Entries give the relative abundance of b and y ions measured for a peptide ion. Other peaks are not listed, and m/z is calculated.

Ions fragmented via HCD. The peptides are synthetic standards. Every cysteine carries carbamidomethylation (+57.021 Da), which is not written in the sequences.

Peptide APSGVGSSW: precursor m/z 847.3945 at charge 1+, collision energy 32
mass: 169.097 rel_int: 30 label: b2
mass: 205.097 rel_int: 27 label: y1
mass: 256.129 rel_int: 15 label: b3
mass: 292.129 rel_int: 44 label: y2
mass: 313.151 rel_int: 76 label: b4
mass: 379.161 rel_int: 7 label: y3
mass: 412.219 rel_int: 100 label: b5
mass: 436.183 rel_int: 17 label: y4
mass: 469.241 rel_int: 30 label: b6
mass: 535.251 rel_int: 12 label: y5
mass: 556.273 rel_int: 25 label: b7
mass: 592.273 rel_int: 16 label: y6
mass: 643.305 rel_int: 20 label: b8
mass: 679.305 rel_int: 10 label: y7
mass: 776.357 rel_int: 49 label: y8

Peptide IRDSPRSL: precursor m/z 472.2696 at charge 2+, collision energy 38
mass: 132.102 rel_int: 11 label: y1
mass: 219.134 rel_int: 6 label: y2
mass: 270.192 rel_int: 4 label: b2
mass: 363.206 rel_int: 9 label: b6 2+
mass: 385.219 rel_int: 11 label: b3
mass: 406.722 rel_int: 8 label: b7 2+
mass: 415.728 rel_int: 100 label: y7 2+
mass: 559.320 rel_int: 15 label: y5
mass: 569.304 rel_int: 3 label: b5
mass: 674.347 rel_int: 17 label: y6

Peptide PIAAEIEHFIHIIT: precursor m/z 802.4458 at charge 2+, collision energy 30
mass: 120.066 rel_int: 2 label: y1
mass: 211.144 rel_int: 21 label: b2
mass: 233.150 rel_int: 3 label: y2
mass: 282.181 rel_int: 19 label: b3
mass: 346.234 rel_int: 3 label: y3
mass: 353.218 rel_int: 9 label: b4
mass: 482.261 rel_int: 13 label: b5
mass: 483.293 rel_int: 8 label: y4
mass: 504.761 rel_int: 7 label: b9 2+
mass: 561.303 rel_int: 2 label: b10 2+
mass: 595.345 rel_int: 4 label: b6
mass: 596.377 rel_int: 2 label: y5
mass: 629.833 rel_int: 100 label: b11 2+
mass: 686.375 rel_int: 29 label: b12 2+
mass: 697.377 rel_int: 4 label: y12 2+
mass: 724.388 rel_int: 4 label: b7
mass: 742.917 rel_int: 9 label: b13 2+
mass: 861.446 rel_int: 5 label: b8
mass: 880.504 rel_int: 3 label: y7
mass: 1008.515 rel_int: 7 label: b9
mass: 1009.547 rel_int: 7 label: y8
mass: 1121.599 rel_int: 21 label: b10
mass: 1251.673 rel_int: 3 label: y10
mass: 1258.658 rel_int: 5 label: b11
mass: 1322.710 rel_int: 3 label: y11
mass: 1393.747 rel_int: 7 label: y12